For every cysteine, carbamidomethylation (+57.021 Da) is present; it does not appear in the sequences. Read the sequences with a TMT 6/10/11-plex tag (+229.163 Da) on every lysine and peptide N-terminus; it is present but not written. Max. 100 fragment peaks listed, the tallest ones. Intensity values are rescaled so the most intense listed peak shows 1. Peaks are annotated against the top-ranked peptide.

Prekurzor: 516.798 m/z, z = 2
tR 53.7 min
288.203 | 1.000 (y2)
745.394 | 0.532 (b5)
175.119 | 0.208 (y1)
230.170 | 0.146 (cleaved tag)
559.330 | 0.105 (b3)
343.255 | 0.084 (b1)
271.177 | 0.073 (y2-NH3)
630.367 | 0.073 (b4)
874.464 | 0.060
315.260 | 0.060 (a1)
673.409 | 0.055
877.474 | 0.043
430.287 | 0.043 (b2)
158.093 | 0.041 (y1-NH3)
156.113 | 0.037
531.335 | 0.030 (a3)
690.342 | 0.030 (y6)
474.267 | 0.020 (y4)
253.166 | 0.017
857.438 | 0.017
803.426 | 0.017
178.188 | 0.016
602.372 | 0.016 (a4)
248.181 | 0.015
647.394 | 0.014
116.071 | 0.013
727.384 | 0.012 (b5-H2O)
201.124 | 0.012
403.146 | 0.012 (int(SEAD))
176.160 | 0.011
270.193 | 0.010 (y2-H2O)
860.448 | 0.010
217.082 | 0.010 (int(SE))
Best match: LSEADIR
ID confidence: 90%
Close rivals: LSEADLR (prob. 5%)
Mass alone cannot separate the I and L versions.
Modified residues: only the fixed ones
Formula: C41[13C]4H78N11[15N]O15
Theoretical neutral mass: 1031.5814 Da
Share of listed intensity explained: 88%
Measured neutral mass: 1031.581 Da
Residues the ladder does not order: none

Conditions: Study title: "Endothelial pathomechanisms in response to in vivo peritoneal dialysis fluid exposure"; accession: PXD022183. The sample was taken from Homo sapiens. The digesting enzyme was trypsin. The measurements used Q Exactive as the mass spectrometer and HCD for fragmentation.